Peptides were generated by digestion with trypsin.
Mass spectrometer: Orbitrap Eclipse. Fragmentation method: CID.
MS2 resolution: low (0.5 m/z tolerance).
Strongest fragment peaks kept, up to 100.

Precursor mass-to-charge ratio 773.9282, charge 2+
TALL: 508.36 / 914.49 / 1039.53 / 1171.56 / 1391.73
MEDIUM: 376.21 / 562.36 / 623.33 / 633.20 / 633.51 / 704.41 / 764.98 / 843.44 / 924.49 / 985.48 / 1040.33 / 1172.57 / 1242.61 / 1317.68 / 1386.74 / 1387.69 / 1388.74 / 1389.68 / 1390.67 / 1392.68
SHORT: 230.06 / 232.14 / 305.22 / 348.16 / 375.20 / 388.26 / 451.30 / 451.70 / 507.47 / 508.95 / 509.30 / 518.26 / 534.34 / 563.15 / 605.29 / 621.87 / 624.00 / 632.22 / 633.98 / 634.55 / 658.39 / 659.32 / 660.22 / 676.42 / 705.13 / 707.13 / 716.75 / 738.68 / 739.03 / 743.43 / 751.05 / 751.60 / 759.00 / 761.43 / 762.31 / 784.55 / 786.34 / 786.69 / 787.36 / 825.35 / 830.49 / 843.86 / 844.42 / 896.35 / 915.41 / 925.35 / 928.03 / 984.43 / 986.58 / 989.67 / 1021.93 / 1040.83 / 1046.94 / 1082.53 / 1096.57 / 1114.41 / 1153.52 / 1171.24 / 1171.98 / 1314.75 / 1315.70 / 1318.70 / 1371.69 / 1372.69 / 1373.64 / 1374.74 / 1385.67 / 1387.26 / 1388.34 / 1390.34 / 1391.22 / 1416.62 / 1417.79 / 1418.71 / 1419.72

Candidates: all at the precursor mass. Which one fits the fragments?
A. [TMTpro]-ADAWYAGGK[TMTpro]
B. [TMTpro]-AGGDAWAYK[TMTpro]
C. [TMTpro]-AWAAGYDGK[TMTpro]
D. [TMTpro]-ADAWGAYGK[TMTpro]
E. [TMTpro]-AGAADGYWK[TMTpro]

Chosen: C ([TMTpro]-AWAAGYDGK[TMTpro]).

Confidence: secure
What each peak is: 1039.53 b7, 508.36 y2, 1171.56 y8, 914.49 y6, 704.41 b4, 985.48 y7, 376.21 b1, 843.44 y5, 562.36 b2, 764.98 p-H2O²⁺, 623.33 y3, 633.20 b3, 924.49 b6, 1040.33 b7 isotope, 761.43 b5, 786.34 y4, 915.41 y6 isotope, 534.34 a2, 451.30 y1, 986.58 y7 isotope, 1096.57 b8, 348.16 a1, 676.42 a4, 1153.52 y8-H2O, 762.31 b5 isotope, 925.35 b6 isotope, 743.43 b5-H2O